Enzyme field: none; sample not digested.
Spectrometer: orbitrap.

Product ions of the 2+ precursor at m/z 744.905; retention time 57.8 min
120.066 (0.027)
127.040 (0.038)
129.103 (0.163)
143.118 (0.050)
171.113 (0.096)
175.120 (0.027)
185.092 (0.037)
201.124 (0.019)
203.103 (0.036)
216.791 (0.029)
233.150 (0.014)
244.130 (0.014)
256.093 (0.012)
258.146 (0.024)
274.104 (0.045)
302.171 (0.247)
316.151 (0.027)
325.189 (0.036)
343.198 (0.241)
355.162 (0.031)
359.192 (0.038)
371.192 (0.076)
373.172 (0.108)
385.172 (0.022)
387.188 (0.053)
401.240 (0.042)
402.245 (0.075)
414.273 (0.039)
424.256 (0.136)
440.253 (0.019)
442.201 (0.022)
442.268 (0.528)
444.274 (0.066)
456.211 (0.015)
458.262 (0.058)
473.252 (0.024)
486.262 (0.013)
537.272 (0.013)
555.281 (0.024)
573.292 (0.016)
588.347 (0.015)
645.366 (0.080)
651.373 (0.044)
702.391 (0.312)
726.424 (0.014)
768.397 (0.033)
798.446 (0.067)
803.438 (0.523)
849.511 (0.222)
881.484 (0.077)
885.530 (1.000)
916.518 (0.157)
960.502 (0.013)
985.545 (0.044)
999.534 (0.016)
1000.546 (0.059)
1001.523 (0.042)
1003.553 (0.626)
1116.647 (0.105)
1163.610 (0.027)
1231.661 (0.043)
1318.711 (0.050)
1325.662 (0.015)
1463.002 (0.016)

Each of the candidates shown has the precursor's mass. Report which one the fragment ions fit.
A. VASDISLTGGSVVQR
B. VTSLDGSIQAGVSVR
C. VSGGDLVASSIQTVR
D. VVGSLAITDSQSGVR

A

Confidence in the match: very high, 99%
Identified fragments: 1003.55 [y10], 803.44 [y8], 702.39 [y7], 302.17 [int. SLT], 343.20 [int. GSVV], 916.52 [y9], 373.17 [b4], 1116.65 [y11], 171.11 [b2], 645.37 [y6], 402.25 [y3], 458.26 [a5], 387.19 [int. ASDI], 1318.71 [y13], 143.12 [a2], 274.10 [int. ASD], 985.55 [y10-18], 1231.66 [y12], 359.19 [int. SLTG], 355.16 [b4-18], 175.12 [y1], 316.15 [int. SDI], 258.15 [b3], 555.28 [b6-18], 573.29 [b6], 588.35 [y5], 244.13 [int. GSV], 486.26 [b5], 256.09 [int. ASD-18]